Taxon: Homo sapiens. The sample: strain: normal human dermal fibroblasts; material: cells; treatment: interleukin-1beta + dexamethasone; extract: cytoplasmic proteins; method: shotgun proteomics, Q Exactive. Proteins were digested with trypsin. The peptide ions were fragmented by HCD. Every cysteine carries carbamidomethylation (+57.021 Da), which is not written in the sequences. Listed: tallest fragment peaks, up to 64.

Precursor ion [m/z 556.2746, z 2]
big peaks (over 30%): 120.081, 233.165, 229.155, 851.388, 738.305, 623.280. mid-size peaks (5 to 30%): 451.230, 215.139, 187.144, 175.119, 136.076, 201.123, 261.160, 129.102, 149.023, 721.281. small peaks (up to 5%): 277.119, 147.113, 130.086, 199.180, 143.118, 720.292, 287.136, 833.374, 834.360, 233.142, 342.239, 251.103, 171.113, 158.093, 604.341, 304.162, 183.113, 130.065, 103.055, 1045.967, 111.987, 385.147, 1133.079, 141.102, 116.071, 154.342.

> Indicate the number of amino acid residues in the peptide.
The peptide has 9 residues.

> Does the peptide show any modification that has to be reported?
Yes. On the peptide: deamidation on N4.

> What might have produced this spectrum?
FILN[Deamidated]GDFER, almost certain

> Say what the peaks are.
120.081: immonium F, 158.093: y1-NH3, 175.119: y1, 233.165: a2, 261.160: b2, 277.119: int(FE), 287.136: y2-NH3, 304.162: y2, 451.230: y3, 623.280: y5, 720.292: y6-H2O, 721.281: y6-NH3, 738.305: y6, 833.374: y7-H2O, 834.360: y7-NH3, 851.388: y7

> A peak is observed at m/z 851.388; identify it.
m/z 851.388 is identified as y7, representing the last 7 residues (LNGDFER), charge 1+.